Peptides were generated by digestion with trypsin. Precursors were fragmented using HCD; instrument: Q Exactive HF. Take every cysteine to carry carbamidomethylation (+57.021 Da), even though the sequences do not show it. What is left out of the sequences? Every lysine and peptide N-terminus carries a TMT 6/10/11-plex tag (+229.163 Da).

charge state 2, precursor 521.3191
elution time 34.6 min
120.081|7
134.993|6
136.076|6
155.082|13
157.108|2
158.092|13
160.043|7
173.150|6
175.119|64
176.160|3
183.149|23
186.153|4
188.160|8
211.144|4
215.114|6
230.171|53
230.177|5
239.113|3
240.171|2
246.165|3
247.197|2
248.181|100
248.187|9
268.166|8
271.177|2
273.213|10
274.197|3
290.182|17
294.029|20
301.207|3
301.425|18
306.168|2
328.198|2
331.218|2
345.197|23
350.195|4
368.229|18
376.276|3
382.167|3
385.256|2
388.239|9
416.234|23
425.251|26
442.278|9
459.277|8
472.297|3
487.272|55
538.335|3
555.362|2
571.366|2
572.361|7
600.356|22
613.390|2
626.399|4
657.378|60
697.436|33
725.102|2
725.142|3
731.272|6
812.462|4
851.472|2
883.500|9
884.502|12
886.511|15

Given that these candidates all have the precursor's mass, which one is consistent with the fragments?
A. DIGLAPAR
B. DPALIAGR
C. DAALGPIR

Choice C (DAALGPIR).

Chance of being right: 0.99
Fragment ions: 175.119: y1 | 385.256: y3 | 442.278: y4 | 555.362: y5 | 626.399: y6 | 697.436: y7 | 345.197: b1 | 416.234: b2 | 487.272: b3 | 600.356: b4 | 657.378: b5 | 157.108: y1-H2O | 158.092: y1-NH3 | 271.177: y2-NH3 | 368.229: y3-NH3 | 425.251: y4-NH3 | 538.335: y5-NH3 | 388.239: a2 | 459.277: a3 | 572.361: a4 | 155.082: internal GP | 183.149: internal PI-CO | 211.144: internal PI | 268.166: internal LGP | 230.171: whole tag